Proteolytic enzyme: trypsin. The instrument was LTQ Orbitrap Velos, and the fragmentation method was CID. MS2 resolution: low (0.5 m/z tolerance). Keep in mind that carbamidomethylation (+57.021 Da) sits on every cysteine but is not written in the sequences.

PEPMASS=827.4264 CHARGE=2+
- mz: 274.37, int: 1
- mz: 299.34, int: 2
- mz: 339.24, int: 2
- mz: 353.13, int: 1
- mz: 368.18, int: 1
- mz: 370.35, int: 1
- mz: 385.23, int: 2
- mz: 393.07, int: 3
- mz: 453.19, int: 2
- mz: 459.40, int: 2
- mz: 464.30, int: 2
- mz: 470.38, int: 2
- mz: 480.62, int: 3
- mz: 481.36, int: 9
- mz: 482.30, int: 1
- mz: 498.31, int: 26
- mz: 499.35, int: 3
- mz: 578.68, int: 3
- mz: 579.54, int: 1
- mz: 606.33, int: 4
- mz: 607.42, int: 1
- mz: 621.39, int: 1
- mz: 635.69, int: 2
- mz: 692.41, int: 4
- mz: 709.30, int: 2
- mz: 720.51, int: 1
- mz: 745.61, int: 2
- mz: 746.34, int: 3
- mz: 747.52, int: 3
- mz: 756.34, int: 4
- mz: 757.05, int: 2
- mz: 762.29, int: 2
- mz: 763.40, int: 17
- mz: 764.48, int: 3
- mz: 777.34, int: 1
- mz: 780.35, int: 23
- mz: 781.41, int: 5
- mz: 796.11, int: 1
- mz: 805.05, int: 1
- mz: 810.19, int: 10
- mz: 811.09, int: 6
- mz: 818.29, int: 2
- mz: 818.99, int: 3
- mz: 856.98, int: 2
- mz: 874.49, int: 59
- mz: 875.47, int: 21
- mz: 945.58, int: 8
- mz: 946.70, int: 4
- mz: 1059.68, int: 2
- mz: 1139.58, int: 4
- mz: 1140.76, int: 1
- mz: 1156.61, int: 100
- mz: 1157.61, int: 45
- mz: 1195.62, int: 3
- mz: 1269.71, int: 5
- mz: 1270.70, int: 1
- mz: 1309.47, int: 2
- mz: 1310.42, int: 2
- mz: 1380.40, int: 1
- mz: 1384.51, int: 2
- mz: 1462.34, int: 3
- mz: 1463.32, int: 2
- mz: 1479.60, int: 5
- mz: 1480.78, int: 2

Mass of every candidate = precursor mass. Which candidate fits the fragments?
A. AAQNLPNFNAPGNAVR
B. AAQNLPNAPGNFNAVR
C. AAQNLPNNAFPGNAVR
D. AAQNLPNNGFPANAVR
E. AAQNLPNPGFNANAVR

B fits best. Count of matched b and y ions: 17 for A, 22 for B, 17 for C, 17 for D and 17 for E.

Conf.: 0.99
Fragment matches:
- y4, 459.40
- y5 +F, 606.33
- y8 +PGN, 874.49
- y9 +A, 945.58
- y10 +N, 1059.68
- y11 +P, 1156.61
- y12 +L, 1269.71
- y14++ +QN, 756.34
- b4, 385.23
- b5 +L, 498.31
- b8 +PNA, 780.35
- b12, 1195.62
- y11-NH3, 1139.58
- b4-NH3, 368.18
- b5-NH3, 481.36
- b7-NH3, 692.41
- b8-H2O, 762.29
- b8-NH3, 763.40
- b5-NH3 isotope, 482.30
- b5 isotope, 499.35
- y5 isotope, 607.42
- b8-NH3 isotope, 764.48
- b8 isotope, 781.41
- y8 isotope, 875.47
- y9 isotope, 946.70
- y11-NH3 isotope, 1140.76
- y11 isotope, 1157.61
- y12 isotope, 1270.70